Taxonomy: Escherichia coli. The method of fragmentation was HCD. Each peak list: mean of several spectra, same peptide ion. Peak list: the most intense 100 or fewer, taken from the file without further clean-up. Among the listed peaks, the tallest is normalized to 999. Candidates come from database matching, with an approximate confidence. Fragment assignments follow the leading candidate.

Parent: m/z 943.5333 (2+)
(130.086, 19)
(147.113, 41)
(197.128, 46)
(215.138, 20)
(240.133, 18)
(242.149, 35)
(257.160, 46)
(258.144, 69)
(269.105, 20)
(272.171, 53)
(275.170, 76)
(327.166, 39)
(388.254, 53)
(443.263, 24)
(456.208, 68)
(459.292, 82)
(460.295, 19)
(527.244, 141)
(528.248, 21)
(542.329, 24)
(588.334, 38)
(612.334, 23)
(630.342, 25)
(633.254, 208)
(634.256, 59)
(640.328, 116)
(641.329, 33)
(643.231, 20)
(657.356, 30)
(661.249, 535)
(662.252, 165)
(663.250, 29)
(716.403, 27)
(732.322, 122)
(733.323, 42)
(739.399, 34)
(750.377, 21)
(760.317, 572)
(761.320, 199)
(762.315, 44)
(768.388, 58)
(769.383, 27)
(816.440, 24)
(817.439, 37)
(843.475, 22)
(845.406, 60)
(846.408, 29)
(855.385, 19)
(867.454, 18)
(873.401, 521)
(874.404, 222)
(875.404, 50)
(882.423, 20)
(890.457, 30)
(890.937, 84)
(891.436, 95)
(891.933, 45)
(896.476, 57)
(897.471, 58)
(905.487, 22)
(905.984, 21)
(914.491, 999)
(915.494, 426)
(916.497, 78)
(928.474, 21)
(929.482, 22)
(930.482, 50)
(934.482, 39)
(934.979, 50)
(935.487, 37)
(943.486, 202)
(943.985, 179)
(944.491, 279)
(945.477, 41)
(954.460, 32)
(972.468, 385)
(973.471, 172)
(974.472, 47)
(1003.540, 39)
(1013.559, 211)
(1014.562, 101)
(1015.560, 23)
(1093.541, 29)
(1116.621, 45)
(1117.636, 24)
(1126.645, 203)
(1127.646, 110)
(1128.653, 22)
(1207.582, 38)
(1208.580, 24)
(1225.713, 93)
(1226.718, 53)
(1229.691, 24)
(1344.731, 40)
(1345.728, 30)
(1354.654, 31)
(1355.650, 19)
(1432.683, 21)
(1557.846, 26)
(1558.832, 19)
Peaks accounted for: y1-NH3 = 130.086 | y1 = 147.113 | b4 = 443.263 | b5 = 542.329 | b6-NH3 = 640.328 | b6-NH3 isotope = 641.329 | b6 = 657.356 | y15++ = 843.475 | y8 = 890.457 | y9 = 1003.540 | y10 = 1116.621 | y10 isotope = 1117.636 | y12 = 1344.731 | y12 isotope = 1345.728 | y14 = 1557.846 | y14 isotope = 1558.832
Peptide matches:
1) SLKNVDIILNAQTTEVK 0.99
Calculated mass: 1885.0520 Da
Bonds covered: 9 of 16
Order not shown by the fragments: S1-L2, N10-V16